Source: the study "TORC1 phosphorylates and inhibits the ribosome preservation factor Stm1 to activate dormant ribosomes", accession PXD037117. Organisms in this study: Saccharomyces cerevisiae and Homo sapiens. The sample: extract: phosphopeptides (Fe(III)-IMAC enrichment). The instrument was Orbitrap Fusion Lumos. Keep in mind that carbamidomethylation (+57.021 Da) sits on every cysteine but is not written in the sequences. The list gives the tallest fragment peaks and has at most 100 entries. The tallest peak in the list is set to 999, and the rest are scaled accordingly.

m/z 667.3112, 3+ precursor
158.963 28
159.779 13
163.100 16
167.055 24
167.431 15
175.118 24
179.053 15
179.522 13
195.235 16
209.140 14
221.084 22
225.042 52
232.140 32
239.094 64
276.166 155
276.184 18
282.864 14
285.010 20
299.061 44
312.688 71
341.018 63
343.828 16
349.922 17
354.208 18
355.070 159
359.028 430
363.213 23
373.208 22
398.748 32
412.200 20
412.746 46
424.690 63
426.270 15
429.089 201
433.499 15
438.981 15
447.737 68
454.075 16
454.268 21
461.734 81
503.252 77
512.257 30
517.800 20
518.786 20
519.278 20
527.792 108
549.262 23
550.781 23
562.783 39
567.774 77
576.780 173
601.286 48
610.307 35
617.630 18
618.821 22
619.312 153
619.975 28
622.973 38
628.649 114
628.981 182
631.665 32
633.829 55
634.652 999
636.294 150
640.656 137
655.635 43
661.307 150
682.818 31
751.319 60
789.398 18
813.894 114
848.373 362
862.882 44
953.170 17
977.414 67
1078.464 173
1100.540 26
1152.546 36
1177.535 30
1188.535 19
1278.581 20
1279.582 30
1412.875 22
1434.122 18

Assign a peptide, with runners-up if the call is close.
KRRNS[Phospho]TVTEPDSSGETR 0.95

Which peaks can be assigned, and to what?
prec-H3PO4+++ (634.652) | y8+ (848.373) | b9++ (576.780) | y10+ (1078.464) | y2+ (276.166) | prec-H2O+++ (661.307) | y6+ (636.294) | b15-H3PO4++ (813.894) | b9-H3PO4++ (527.792) | b7++ (461.734) | b9-H2O++ (567.774) | b8-H2O++ (503.252) | b5-H3PO4++ (312.688) | y9+ (977.414) | y8++ (424.690) | y7+ (751.319) | b11-H3PO4++ (633.829) | b7-H3PO4++ (412.746) | b15++ (862.882) | b9+ (1152.546) | b11++ (682.818) | b8++ (512.257) | y12+ iso1 (1279.582) | y11+ (1177.535) | y1+ (175.118) | y5+ (549.262) | b6-H3PO4++ (363.213) | y12+ (1278.581) | b6++ (412.200)